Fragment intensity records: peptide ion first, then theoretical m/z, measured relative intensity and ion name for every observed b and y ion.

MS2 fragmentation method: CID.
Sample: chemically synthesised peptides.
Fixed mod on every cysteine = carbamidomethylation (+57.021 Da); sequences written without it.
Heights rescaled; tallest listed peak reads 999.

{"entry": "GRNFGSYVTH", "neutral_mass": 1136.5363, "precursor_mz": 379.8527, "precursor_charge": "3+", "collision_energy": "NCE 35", "mass": [129.066, 156.077, 164.590, 178.600, 214.130, 238.124, 257.124, 260.132, 266.635, 303.648, 310.151, 328.173, 332.158, 356.193, 391.683, 405.693, 441.217, 462.714, 475.241, 491.741, 519.256, 532.263, 540.765, 606.288, 619.295, 663.310, 782.358, 810.378, 881.426], "h": [230, 394, 7, 35, 46, 30, 231, 519, 508, 305, 545, 85, 86, 999, 674, 49, 171, 96, 248, 171, 698, 289, 14, 369, 309, 35, 30, 1, 2], "ann": ["y2++", "y1+", "b3++", "y3++", "b2+", "b4++", "y2+", "y4++", "b5++", "y5++", "b6++", "b3+", "y6++", "y3+", "b7++", "y7++", "b8++", "y8++", "b4+", "b9++", "y4+", "b5+", "y9++", "y5+", "b6+", "y6+", "b7+", "y7+", "b8+"]}

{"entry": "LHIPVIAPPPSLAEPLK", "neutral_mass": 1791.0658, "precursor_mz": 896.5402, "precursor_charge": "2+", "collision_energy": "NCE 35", "mass": [251.150, 260.197, 357.250, 364.234, 461.287, 469.795, 476.279, 486.292, 518.321, 557.329, 560.324, 560.355, 618.379, 653.898, 666.400, 670.413, 673.440, 714.927, 718.419, 744.477, 757.445, 823.487, 839.998, 841.529, 854.498, 938.582, 951.551, 1035.635, 1048.604, 1119.641, 1122.667, 1232.725, 1235.751, 1306.788, 1331.793, 1428.846, 1435.831, 1541.930, 1645.968], "h": [33, 6, 7, 409, 35, 16, 8, 45, 9, 75, 268, 268, 66, 18, 8, 8, 745, 82, 11, 420, 5, 52, 29, 19, 24, 18, 18, 28, 661, 330, 7, 54, 43, 20, 9, 999, 29, 42, 2], "ann": ["b2+", "y2+", "y3+", "b3+", "b4+", "b9++", "y9++", "y4+", "b10++", "y5+", "y11++", "b5+", "b12++", "b13++", "y13++", "y6+", "b6+", "y14++", "b14++", "b7+", "y7+", "b16++", "y16++", "b8+", "y8+", "b9+", "y9+", "b10+", "y10+", "y11+", "b11+", "y12+", "b12+", "b13+", "y13+", "y14+", "b14+", "y15+", "b16+"]}

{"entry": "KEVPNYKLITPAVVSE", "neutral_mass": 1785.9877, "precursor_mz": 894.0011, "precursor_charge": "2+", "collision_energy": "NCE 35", "mass": [258.145, 334.161, 357.213, 433.229, 454.266, 504.266, 528.819, 543.321, 568.309, 593.845, 601.319, 610.350, 642.372, 667.372, 677.890, 702.367, 715.898, 727.424, 731.372, 765.432, 776.958, 815.451, 820.475, 829.954, 859.467, 928.535, 972.551, 1056.630, 1085.635, 1186.683, 1219.693, 1283.736, 1333.736, 1354.773, 1430.789, 1453.841, 1529.857, 1552.910, 1658.900], "h": [11, 21, 183, 18, 44, 15, 4, 10, 28, 14, 360, 4, 21, 11, 102, 309, 30, 300, 137, 30, 999, 46, 356, 46, 122, 60, 112, 65, 587, 590, 23, 44, 10, 57, 265, 64, 29, 14, 14], "ann": ["b2+", "y3+", "b3+", "y4+", "b4+", "y5+", "y10++", "b9++", "b5+", "b10++", "y6+", "y11++", "b11++", "y12++", "b12++", "y7+", "y13++", "b13++", "b6+", "y14++", "b14++", "y8+", "b15++", "y15++", "b7+", "y9+", "b8+", "y10+", "b9+", "b10+", "y11+", "b11+", "y12+", "b12+", "y13+", "b13+", "y14+", "b14+", "y15+"]}